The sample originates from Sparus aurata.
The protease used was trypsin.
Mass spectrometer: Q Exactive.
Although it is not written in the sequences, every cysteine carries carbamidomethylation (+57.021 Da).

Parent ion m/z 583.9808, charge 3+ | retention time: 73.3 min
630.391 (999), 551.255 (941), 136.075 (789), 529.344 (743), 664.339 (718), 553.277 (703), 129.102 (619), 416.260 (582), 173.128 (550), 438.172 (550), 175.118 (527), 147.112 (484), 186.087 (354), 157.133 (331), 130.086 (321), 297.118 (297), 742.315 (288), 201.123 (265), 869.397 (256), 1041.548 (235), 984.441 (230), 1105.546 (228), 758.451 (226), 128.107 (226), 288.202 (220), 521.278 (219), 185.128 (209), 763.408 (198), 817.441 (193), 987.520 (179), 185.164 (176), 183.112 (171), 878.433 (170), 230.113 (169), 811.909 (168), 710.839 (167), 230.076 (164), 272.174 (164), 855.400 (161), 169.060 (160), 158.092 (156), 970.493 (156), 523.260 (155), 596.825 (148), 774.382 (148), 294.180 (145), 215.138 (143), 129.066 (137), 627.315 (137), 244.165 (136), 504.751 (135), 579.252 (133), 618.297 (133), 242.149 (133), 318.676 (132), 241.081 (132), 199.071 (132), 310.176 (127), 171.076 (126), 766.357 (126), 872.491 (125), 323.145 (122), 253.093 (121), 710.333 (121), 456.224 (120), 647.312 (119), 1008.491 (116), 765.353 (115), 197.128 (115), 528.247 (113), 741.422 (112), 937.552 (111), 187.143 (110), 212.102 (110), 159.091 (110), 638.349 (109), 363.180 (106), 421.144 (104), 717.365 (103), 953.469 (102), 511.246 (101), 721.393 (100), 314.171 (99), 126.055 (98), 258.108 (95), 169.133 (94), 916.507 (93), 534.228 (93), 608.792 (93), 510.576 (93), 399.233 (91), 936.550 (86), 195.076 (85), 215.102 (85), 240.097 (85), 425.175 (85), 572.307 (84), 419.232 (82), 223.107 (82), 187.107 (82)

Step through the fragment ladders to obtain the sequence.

At charge 3+, a precursor m/z of 583.9808 gives a neutral mass of 1748.921 Da.

y ions in order from the C-terminus, measured from water plus a proton (19.018):
y1 175.118: +156.100 = R
y2 288.202: +113.084 = L/I
y3 416.260: +128.058 = Q
y4 529.344: +113.084 = L/I
y5 630.391: +101.047 = T
y6 758.451: +128.060 = Q
y7 872.491: +114.040 = N
y8 987.520: +115.029 = D
Step from the last y ion to MH+: 762.41 = a stretch of undetermined residues

b fragments, read from the N-terminus, starting with one proton (1.007):
b2 186.087: +185.080 = a gap that fits A + N, or G + Q (order open)
b3 323.145: +137.058 = H
b4 438.172: +115.027 = D
b5 551.255: +113.083 = L/I
b6 664.339: +113.084 = L/I
b7 763.408: +99.069 = V
b8 878.433: +115.025 = D

Partial sequence: (185.080 Da)HDLLVDNQTLQLR. I and L are not distinguished.

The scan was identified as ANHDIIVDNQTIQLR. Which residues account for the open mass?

Gap 185.080 -> AN (185.080)
Calculated mass 1748.917 Da; observed 1748.921 Da.

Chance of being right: 0.99
Annotated peaks:
mz,ion
158.092,a2+
169.060,b2-NH3+
175.118,y1+
186.087,b2+
288.202,y2+
323.145,b3+
399.233,y3-NH3+
416.260,y3+
421.144,b4-NH3+
438.172,b4+
523.260,a5+
529.344,y4+
534.228,b5-NH3+
551.255,b5+
630.391,y5+
647.312,b6-NH3+
664.339,b6+
741.422,y6-NH3+
758.451,y6+
763.408,b7+
872.491,y7+
878.433,b8+
970.493,y8-NH3+
987.520,y8+
Apparently also in the isolation window: VTQGQEPPHFVSM[Oxidation]FK, charge 3, m/z 583.29; its peaks: y1+ 147.112, b2+ 201.123, y2+ 294.180, y4+ 528.247, y5+ 627.315, y6+ 774.382, y8+ 1008.491, y9+ 1105.546